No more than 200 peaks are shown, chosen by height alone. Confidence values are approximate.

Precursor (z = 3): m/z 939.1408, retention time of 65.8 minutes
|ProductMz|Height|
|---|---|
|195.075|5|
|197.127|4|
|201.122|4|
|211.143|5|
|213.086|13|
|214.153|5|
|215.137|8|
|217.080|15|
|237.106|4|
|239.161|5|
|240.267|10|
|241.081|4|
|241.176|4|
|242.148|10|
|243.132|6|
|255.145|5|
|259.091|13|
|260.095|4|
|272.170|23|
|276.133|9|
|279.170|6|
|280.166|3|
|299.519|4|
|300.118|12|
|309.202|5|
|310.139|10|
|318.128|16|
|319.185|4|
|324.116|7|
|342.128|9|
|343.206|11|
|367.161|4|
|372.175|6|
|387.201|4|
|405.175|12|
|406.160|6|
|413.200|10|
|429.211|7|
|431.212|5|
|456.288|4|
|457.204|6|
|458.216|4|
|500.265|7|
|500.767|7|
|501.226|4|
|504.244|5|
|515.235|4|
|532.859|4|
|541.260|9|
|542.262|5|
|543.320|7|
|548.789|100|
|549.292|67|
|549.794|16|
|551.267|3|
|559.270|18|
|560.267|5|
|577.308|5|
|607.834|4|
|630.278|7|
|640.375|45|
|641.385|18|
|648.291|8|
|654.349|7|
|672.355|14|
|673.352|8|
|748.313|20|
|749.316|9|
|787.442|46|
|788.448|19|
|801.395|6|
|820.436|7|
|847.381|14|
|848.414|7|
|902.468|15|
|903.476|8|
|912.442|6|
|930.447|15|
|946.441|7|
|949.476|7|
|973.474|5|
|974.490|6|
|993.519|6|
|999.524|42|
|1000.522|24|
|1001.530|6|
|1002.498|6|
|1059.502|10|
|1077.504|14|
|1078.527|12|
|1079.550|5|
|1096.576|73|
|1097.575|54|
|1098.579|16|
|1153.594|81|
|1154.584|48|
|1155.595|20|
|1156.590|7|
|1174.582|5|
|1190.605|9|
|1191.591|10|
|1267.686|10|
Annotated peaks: 197.127 is internal-TL-H2O; 201.122 is internal-SL; 213.086 is internal-PD; 214.153 is internal-LQ-CO; 215.137 is internal-TL; 217.080 is b2; 241.081 is internal-EE-H2O; 242.148 is internal-LQ; 243.132 is internal-IE; 255.145 is y2-NH3; 259.091 is internal-EE; 260.095 is internal-EE iso1; 272.170 is y2; 300.118 is b3-H2O; 310.139 is internal-PPD; 318.128 is b3; 343.206 is y3; 367.161 is internal-GPPD; 372.175 is internal-IEE; 406.160 is internal-EEF; 413.200 is b4-H2O; 431.212 is b4; 456.288 is y4; 457.204 is internal-PPDF; 500.265 is y9 2+; 500.767 is y9 2+ iso1; 541.260 is b5-H2O; 542.262 is b5-H2O iso1; 543.320 is y5; 548.789 is y10 2+; 549.292 is y10 2+ iso1; 549.794 is y10 2+ iso2; 559.270 is b5; 577.308 is y11 2+; 640.375 is y6; 654.349 is b6-H2O; 672.355 is b6; 673.352 is b6 iso1; 787.442 is y7; 788.448 is y7 iso1; 801.395 is b7; 902.468 is y8; 903.476 is y8 iso1; 930.447 is b8; 999.524 is y9; 1000.522 is y9 iso1; 1001.530 is y9 iso2; 1059.502 is b9-H2O; 1077.504 is b9; 1079.550 is y10-NH3; 1096.576 is y10; 1097.575 is y10 iso1; 1098.579 is y10 iso2; 1153.594 is y11
Assignment: TDTLQIEEFLEETLGPPDFPSLAPR
Estimated confidence: 0.99
PTMs: none
Molecular formula: C127H195N29O43
Calculated mass: 2814.3964 Da
Precursor error: +1.5 ppm
Backbone bonds with an ion: 18 of 24

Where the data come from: Experimental condition: material: lung. Peptides were generated by digestion with trypsin. The data were collected using HCD fragmentation.